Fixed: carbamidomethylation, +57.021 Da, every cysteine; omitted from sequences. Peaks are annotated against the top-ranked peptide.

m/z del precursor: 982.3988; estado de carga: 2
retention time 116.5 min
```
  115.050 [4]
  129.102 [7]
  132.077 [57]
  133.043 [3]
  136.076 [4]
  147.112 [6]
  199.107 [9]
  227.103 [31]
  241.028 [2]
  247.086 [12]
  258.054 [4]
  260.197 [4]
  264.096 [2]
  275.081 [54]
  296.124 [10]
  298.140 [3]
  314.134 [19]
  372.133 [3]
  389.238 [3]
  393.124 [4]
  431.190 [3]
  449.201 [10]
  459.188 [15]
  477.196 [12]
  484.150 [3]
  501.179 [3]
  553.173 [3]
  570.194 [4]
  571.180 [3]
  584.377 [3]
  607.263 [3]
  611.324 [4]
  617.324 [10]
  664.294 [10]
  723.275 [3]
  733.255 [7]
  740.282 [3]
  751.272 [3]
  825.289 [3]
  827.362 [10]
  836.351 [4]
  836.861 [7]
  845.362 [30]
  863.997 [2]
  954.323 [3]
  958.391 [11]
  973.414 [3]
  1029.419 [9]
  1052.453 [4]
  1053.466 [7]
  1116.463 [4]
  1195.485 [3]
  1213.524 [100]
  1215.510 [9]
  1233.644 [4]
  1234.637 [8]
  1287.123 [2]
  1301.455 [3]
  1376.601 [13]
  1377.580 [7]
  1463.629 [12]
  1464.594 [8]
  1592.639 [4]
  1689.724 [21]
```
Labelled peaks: 1213.524 -> y10; 275.081 -> b2; 227.103 -> PE internal; 845.362 -> y14++; 1689.724 -> y14; 314.134 -> PES internal; 1376.601 -> y11; 1463.629 -> y12; 247.086 -> a2; 477.196 -> PESY internal; 958.391 -> y7; 827.362 -> y6; 296.124 -> PES-H2O internal; 664.294 -> y5; 199.107 -> PE-CO internal; 1029.419 -> y8; 836.861 -> y14-NH3++; 129.102 -> y1-H2O; 733.255 -> b6-H2O; 147.112 -> y1; 260.197 -> y2; 258.054 -> b2-NH3; 1116.463 -> y9; 836.351 -> y14-H2O++; 570.194 -> b5-H2O; 136.076 -> immonium Y; 1592.639 -> y13; 751.272 -> b6; 501.179 -> b4; 133.043 -> immonium C(cam); 484.150 -> b4-NH3; 723.275 -> a6; 389.238 -> y3; 607.263 -> y10++; 571.180 -> b5-NH3; 372.133 -> b3
Possible peptides:
1. NCPESYPSAMYCDELK	0.99
Chemical formula: C82H122N20O30S3
Calculated monoisotopic mass: 1962.7798 Da
Mass error: +1.7 ppm
Intensity explained: 70%
Protein: Lumican (LUM, P51884)
Protein's organism: Homo sapiens
Order not fixed by the main ion series: N1-C2, C12-D13

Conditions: The sample was prepared from Homo sapiens. Sample conditions: material: colorectal tissue, microdissected cells (FFPE); clinical group: cancer. Fragmentation method: HCD.